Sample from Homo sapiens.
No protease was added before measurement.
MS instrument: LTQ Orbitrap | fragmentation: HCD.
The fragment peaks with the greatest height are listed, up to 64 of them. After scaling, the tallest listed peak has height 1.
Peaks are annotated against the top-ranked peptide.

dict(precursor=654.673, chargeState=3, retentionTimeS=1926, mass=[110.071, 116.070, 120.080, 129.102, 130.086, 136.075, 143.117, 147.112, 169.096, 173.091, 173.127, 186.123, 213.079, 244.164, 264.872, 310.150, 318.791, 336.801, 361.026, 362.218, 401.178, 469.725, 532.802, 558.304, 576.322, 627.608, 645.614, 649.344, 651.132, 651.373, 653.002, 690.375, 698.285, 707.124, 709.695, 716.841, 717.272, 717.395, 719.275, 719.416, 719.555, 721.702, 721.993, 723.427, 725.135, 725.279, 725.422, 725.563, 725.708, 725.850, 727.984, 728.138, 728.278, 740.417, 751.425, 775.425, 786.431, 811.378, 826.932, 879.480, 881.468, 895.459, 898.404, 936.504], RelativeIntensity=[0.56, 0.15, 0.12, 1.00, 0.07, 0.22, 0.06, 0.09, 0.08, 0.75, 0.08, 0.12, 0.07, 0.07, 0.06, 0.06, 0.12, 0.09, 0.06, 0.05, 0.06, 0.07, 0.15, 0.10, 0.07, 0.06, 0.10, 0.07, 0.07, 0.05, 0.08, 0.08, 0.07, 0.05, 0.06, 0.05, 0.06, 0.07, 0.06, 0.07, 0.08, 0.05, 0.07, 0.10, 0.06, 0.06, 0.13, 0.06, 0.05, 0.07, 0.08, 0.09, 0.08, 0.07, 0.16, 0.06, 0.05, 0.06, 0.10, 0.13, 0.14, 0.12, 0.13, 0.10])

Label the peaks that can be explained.
y2+ = 173.091, y3+ = 310.150, y7+ = 698.285, y8+ = 811.378, y9+ = 898.404, b6+ = 751.425, b7+ = 879.480, b8+ = 936.504, b9++ = 532.802, b10++ = 576.322, b12++ = 690.375, b14++ = 775.425, b15++ = 826.932, b16++ = 895.459, a6+ = 723.427, H immonium = 110.071, F immonium = 120.080, Y immonium = 136.075

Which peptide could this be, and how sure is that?
* YGRKFVQGKSIDVACHPG: 0.99

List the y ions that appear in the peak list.
y2, y3, y7, y8 and y9.

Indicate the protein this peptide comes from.
Complement factor H (CFH, P08603), residues 402 to 419.

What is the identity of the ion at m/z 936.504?
Peak m/z 936.504 -> b8+: the first 8 residues (YGRKFVQG), charge 1+.